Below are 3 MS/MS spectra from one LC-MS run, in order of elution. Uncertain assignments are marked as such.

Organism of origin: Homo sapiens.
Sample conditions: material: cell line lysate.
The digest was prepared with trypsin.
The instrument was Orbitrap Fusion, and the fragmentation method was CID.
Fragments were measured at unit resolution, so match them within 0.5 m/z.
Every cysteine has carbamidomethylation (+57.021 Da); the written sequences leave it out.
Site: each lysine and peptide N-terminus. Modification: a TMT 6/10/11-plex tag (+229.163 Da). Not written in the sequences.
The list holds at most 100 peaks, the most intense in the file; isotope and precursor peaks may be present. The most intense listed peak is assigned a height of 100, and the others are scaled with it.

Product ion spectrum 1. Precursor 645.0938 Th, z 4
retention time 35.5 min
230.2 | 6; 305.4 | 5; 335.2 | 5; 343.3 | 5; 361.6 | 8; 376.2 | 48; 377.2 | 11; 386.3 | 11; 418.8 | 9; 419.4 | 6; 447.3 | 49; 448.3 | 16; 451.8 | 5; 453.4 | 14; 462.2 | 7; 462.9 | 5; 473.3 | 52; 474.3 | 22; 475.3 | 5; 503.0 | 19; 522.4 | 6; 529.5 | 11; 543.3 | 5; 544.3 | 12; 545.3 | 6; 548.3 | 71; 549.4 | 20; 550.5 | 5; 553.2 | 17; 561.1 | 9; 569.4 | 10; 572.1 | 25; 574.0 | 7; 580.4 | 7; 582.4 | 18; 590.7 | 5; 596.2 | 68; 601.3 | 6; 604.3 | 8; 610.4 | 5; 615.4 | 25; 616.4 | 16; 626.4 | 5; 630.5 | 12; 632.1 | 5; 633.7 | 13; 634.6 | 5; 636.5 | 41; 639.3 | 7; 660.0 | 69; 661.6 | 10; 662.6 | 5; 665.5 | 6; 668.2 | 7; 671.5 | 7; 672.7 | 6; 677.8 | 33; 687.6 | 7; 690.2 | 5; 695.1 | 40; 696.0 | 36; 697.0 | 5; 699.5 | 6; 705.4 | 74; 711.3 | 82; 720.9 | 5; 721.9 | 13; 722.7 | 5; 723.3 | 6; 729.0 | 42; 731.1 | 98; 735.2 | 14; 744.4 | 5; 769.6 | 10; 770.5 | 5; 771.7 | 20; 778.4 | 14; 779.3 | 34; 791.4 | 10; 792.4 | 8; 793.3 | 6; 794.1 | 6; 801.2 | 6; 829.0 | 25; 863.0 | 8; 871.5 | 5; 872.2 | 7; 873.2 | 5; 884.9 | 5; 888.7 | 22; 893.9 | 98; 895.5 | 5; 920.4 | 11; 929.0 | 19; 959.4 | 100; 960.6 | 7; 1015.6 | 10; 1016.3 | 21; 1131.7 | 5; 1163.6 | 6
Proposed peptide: unassigned

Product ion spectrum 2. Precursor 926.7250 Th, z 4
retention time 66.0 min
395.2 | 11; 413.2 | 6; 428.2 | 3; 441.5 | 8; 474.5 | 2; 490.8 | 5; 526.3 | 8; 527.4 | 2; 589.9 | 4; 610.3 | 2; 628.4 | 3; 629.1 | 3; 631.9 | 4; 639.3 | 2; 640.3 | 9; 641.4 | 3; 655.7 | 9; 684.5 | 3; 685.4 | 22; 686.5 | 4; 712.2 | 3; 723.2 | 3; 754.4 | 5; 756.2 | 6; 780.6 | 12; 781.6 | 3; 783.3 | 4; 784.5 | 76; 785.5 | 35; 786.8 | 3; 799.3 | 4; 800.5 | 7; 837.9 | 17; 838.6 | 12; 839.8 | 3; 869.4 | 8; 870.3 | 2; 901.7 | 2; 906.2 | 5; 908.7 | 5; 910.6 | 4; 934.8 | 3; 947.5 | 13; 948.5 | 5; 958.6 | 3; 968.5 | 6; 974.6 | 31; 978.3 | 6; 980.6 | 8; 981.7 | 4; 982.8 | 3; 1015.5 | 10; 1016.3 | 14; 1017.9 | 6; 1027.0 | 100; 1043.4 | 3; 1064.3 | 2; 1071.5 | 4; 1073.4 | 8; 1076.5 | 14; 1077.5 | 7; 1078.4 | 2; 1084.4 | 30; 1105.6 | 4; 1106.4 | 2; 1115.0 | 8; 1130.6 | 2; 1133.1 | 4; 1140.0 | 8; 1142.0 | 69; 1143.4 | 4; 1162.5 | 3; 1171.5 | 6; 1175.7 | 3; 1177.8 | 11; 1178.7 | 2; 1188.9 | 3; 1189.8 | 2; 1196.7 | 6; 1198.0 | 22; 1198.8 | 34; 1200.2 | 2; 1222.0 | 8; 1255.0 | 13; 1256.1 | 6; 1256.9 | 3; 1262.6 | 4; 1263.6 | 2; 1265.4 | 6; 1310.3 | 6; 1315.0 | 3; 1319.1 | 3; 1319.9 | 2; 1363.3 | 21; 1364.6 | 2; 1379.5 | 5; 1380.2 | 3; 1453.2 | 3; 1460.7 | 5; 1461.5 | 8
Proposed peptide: unknown

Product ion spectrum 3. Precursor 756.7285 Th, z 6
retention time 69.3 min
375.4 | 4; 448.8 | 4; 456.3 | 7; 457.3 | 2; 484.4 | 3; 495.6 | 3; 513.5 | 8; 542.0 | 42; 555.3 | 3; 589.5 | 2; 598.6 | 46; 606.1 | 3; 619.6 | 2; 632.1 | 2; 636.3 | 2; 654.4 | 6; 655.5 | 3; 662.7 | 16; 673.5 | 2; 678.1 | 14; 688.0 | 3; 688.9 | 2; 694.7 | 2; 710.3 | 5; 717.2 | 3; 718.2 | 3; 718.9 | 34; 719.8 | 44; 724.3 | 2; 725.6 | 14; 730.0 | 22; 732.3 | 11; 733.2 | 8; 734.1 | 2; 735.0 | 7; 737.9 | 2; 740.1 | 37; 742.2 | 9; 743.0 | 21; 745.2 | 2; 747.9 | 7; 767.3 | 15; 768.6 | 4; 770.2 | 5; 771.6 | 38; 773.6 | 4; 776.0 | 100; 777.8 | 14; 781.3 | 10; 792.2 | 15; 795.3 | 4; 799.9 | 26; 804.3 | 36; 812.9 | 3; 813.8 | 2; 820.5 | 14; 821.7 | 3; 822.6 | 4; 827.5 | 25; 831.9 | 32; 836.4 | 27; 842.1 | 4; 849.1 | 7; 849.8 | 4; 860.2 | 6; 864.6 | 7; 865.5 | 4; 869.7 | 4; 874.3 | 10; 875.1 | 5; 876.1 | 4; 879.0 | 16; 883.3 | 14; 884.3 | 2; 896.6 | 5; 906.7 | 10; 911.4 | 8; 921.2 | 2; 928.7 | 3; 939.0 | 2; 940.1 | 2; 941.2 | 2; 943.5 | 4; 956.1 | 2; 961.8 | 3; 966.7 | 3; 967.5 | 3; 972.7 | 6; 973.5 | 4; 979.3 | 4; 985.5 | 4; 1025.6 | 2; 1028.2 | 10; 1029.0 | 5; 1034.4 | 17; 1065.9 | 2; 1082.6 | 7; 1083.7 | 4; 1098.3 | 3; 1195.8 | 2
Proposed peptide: no confident match